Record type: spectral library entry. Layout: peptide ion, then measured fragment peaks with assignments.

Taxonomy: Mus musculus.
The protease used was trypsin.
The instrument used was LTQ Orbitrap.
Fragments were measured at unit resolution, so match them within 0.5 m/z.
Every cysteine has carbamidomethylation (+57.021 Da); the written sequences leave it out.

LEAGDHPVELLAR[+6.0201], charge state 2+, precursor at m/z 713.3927
252.2,3 y2;
253.1,4;
310.1,2;
348.3,3 y3-17;
353.1,4 b4-18;
365.5,3 y3;
381.2,6;
402.3,5 y7^2;
462.0,15 y8-18^2;
468.2,3 b5-18;
471.0,13 y8^2;
478.5,13 y4;
486.3,5 b5;
547.8,4;
556.9,9 y10^2;
561.4,3;
577.4,3;
580.3,2;
583.5,8;
588.8,6;
589.5,4 y5-18;
591.9,8;
592.6,97 y11^2;
595.3,7 a6;
605.4,13 b6-18;
607.5,7 y5;
623.3,41 b6;
624.4,4 b6 M+1;
639.2,3;
647.9,5;
656.8,8;
657.5,2;
660.6,2;
662.9,3;
663.6,2;
674.0,8;
682.6,11;
686.7,2;
690.5,2;
694.8,3;
695.6,14;
704.0,21;
704.7,42 p-18^2;
706.4,6 y6;
802.9,10;
803.6,100 y7;
804.6,21 y7 M+1;
819.4,4 b8;
846.6,3;
867.6,2;
940.6,36 y8;
941.7,7 y8 M+1;
948.4,9 b9;
949.5,4 b9 M+1;
1055.6,5 y9;
1060.8,6;
1061.6,4;
1112.6,7 y10;
1173.8,4;
1174.6,9 b11;
1183.8,6 y11;
1245.6,5 b12;
1246.6,2 b12 M+1;
1288.6,2
Confidence: 99%

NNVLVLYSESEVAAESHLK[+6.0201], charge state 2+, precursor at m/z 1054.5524
328.3,12 b3;
441.3,9 b4;
490.4,26 y4;
523.3,11 b5-17;
538.3,9;
540.2,16 b5;
609.3,9;
619.4,34 y5;
635.9,8;
636.5,14 b6-17;
653.5,13 b6;
690.4,29 y6;
691.4,9 y6 M+1;
761.4,52 y7;
762.5,16 y7 M+1;
782.5,10;
799.1,23;
816.4,12 b7;
834.6,8 y15^2;
851.0,9;
860.6,25 y8;
861.7,14 y8 M+1;
891.3,15 y16^2;
929.3,9;
947.5,9;
989.6,15 y9;
990.7,13;
998.1,10;
1015.3,13;
1036.4,11;
1037.1,20;
1037.8,9;
1076.5,15 y10;
1160.6,31;
1161.7,44;
1162.6,15;
1188.6,8 y11-17;
1205.5,29;
1206.6,15;
1231.8,8;
1274.6,10 y12-18;
1291.8,9;
1292.7,100 y12;
1293.8,42 y12 M+1;
1303.7,8;
1330.9,7;
1347.4,16;
1348.6,10;
1402.7,8;
1418.3,10;
1419.3,8;
1437.5,10;
1455.7,91 y13;
1456.8,68 y13 M+1;
1489.6,8;
1550.6,9;
1568.8,74 y14;
1569.8,70 y14 M+1;
1618.8,8 b15;
1667.9,31 y15;
1668.9,25 y15 M+1;
1781.1,9;
1782.0,13;
1843.0,10 b17
Confidence: 99%

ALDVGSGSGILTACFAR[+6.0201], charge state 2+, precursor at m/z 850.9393
399.5,15 y3 or b4;
525.3,8 b6-18;
557.4,9;
558.7,9;
559.5,73 y4;
582.3,7 b7-18;
629.6,9;
630.4,64 y5;
669.3,13;
681.4,12;
687.3,21 b8;
692.2,9;
699.5,14;
701.4,27 y14^2;
717.2,7;
726.4,10 b9-18;
731.4,96 y6;
744.5,8 b9;
753.4,7;
758.9,18 y15^2;
786.5,8;
795.9,11;
804.9,19;
805.6,10;
811.0,10;
811.8,14;
818.2,11;
819.8,9;
820.8,14;
821.6,12;
824.2,7;
826.6,30 y7-18;
827.5,15 y7-18 M+1;
833.0,100;
834.0,6;
834.8,10;
835.7,21;
839.4,22 b10-18;
840.9,10;
841.8,79 p-18^2;
842.6,8;
843.6,10;
844.6,50 y7;
947.5,8;
952.6,29 b11-18;
957.6,22 y8;
970.6,37 b11;
971.6,6 b11 M+1;
984.7,49;
1014.6,52 y9;
1053.2,7;
1053.9,12;
1071.6,44 b12;
1101.6,25 y10;
1124.6,28 b13-18;
1142.6,35 b13;
1158.9,24;
1172.8,13;
1245.6,25 y12;
1284.7,21 y13-18 or b14-18;
1302.7,81 y13;
1449.7,6 b15;
1502.8,9 b16-18;
1521.0,13
Confidence: 99%